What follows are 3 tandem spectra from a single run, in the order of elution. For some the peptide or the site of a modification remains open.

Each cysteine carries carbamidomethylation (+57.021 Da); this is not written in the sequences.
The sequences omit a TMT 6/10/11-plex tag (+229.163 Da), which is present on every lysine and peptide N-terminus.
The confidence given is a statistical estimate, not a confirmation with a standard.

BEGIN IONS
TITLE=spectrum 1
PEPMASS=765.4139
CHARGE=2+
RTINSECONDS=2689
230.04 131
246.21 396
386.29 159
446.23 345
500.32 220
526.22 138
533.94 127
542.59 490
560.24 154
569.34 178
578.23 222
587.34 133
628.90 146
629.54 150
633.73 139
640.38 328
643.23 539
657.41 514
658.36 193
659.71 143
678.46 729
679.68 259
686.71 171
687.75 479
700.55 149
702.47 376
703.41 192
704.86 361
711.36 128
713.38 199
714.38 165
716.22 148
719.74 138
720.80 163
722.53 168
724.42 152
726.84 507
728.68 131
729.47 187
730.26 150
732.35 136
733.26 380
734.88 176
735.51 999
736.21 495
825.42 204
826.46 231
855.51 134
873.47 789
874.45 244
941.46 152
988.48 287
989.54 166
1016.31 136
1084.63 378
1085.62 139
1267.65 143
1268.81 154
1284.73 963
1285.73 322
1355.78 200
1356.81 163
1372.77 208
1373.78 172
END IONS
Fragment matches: 1284.73 is b10, 873.47 is y8, 678.46 is b11^2+, 657.41 is b4, 246.21 is y2, 1084.63 is b8, 446.23 is y4, 640.38 is b4-NH3, 1285.73 is b10 isotope, 988.48 is y9, 874.45 is y8 isotope, 1355.78 is b11, 658.36 is b4 isotope, 989.54 is y9 isotope, 1356.81 is b11 isotope, 386.29 is b2, 700.55 is a5, 1267.65 is b10-NH3, 1085.62 is b8 isotope, 855.51 is y8-H2O, 711.36 is b5-NH3
Proposed sequence: GVRDALNEAEAR - fair

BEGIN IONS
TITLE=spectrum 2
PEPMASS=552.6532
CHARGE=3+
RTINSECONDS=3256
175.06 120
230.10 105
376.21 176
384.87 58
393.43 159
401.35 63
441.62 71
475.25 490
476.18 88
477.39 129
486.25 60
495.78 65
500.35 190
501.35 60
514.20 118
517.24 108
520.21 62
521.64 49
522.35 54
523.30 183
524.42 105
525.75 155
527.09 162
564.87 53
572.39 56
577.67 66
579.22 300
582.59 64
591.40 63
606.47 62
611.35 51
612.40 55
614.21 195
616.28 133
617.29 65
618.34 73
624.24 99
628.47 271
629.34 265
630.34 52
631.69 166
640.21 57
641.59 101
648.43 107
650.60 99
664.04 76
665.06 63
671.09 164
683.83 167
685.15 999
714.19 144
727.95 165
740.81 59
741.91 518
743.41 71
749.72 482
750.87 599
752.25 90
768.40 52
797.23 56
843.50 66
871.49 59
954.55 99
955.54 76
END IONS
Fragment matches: 685.15 is b10^2+, 741.91 is b11^2+, 475.25 is b2, 579.22 is b8^2+, 628.47 is b9^2+, 629.34 is y5, 500.35 is y4, 393.43 is y6^2+, 477.39 is y8-H2O^2+, 175.06 is y1, 514.20 is b7^2+, 648.43 is y11^2+, 476.18 is b2 isotope, 591.40 is y10^2+, 401.35 is y3, 486.25 is y8^2+, 501.35 is y4 isotope, 871.49 is b6, 572.39 is b3, 612.40 is y5-NH3, 768.40 is y6-NH3, 630.34 is y5 isotope, 611.35 is y5-H2O
Proposed sequence: MNPLGEREVILR - firm
Formula: C69[13C]4H127N20[15N]O20S | Bonds covered: 10 of 11 | Protein: SAP domain-containing protein (PECAL_3P22110, A0A8J2SKT4) | Taxon: Pelagomonas calceolata

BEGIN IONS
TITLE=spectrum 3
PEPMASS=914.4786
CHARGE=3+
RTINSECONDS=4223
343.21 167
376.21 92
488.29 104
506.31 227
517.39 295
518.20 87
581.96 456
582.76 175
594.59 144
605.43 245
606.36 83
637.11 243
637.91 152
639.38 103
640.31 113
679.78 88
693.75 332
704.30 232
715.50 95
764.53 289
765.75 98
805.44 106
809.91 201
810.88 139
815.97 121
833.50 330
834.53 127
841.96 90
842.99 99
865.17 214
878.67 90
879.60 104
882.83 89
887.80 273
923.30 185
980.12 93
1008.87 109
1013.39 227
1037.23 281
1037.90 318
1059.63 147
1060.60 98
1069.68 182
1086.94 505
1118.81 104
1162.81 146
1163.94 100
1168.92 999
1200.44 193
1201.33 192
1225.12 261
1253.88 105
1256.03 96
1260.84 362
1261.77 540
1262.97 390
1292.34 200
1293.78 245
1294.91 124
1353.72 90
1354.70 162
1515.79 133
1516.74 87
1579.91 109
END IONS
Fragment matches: 581.96 is y8^2+, 1260.84 is y9-NH3, 833.50 is b6, 517.39 is y7^2+, 764.53 is y5, 605.43 is b3, 704.30 is y10^2+, 506.31 is b2, 1200.44 is y19^2+, 343.21 is b1, 1059.63 is b8, 1162.81 is y8, 594.59 is y3, 834.53 is b6 isotope, 1579.91 is b12, 1118.81 is y18^2+, 488.29 is b2-H2O, 639.38 is y9^2+, 1163.94 is y8 isotope, 1060.60 is b8 isotope, 376.21 is y1, 841.96 is y12^2+, 606.36 is b3 isotope
Proposed sequence: IYVGGNPEM[Oxidation]EEDELRGLFAK - firm
Formula: C116[13C]8H195N27[15N]2O38S | Bonds covered: 12 of 19

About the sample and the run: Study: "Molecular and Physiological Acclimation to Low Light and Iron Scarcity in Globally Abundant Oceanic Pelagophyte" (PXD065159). Taxonomy: Pelagomonas calceolata. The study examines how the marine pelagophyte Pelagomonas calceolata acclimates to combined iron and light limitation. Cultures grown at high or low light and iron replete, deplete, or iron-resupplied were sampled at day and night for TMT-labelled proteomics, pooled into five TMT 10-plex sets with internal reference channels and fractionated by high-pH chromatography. Sample conditions: strain: CCMP1756; material: cells; medium: Aquil synthetic seawater; mixed conditions: iron replete, deplete and resupply at high and low light, day and night, plus pooled reference; fraction: 10. enzyme=trypsin. Instrument and fragmentation method: LTQ Orbitrap Velos, CID. MS2 resolution: low (0.5 m/z tolerance).